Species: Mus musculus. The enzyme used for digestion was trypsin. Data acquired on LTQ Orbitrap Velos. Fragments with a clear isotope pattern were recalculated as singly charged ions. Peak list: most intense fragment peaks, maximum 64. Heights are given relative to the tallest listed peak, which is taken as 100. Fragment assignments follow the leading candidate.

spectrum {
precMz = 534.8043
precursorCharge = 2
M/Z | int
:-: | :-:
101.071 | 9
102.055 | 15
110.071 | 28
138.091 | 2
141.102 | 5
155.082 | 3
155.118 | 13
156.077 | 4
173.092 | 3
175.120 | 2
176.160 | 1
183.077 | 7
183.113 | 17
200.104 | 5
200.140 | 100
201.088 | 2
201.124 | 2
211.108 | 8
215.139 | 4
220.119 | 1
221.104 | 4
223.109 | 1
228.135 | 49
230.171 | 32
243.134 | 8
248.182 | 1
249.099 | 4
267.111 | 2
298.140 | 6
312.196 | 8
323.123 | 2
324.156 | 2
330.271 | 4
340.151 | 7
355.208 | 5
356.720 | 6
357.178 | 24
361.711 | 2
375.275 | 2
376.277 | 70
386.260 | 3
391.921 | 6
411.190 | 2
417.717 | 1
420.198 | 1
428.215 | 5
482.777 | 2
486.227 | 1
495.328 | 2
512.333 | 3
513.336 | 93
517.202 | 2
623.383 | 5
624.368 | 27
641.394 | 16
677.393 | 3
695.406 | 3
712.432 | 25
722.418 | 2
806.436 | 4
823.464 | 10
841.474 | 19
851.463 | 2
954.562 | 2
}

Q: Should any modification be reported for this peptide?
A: Yes. Reportable: a TMT 6/10/11-plex tag on K7.

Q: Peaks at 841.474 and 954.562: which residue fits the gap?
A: Subtraction gives 113.088, which matches the residue mass of leucine or isoleucine (L/I) (113.084).

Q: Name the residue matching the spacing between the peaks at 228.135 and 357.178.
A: The peaks are 129.043 apart, matching glutamate (E) with residue mass 129.043.

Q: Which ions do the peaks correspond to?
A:
| m/z | ion |
|---|---|
| 101.07 | imm(Q) |
| 102.06 | imm(E) |
| 110.07 | imm(H) |
| 173.09 | int(EA-28) |
| 183.08 | int(EA-18) |
| 200.10 | int(AQ) |
| 200.14 | a2 |
| 201.09 | int(EA) |
| 211.11 | b2-17 |
| 215.14 | int(LE-28) |
| 228.14 | b2 |
| 230.17 | cleaved tag |
| 243.13 | int(LE) |
| 340.15 | b3-17 |
| 356.72 | y4^2 |
| 357.18 | b3 |
| 376.28 | y1 |
| 411.19 | b4-17 |
| 428.22 | b4 |
| 495.33 | y2-18 |
| 513.34 | y2 |
| 623.38 | y3-18 |
| 624.37 | y3-17 |
| 641.39 | y3 |
| 695.41 | y4-17 |
| 712.43 | y4 |
| 823.46 | y5-18 |
| 841.47 | y5 |
| 954.56 | y6 |

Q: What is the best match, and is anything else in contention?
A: NLEAQHK[TMT6plex] (confidence 99%)

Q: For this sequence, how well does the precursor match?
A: With a calculated m/z of 534.8036, the error comes to +1.3 ppm.

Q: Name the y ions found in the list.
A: y1, y2, y3, y4, y5 and y6.

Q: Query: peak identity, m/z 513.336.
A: m/z 513.336 is y2: the last 2 residues (HK), charge 1+.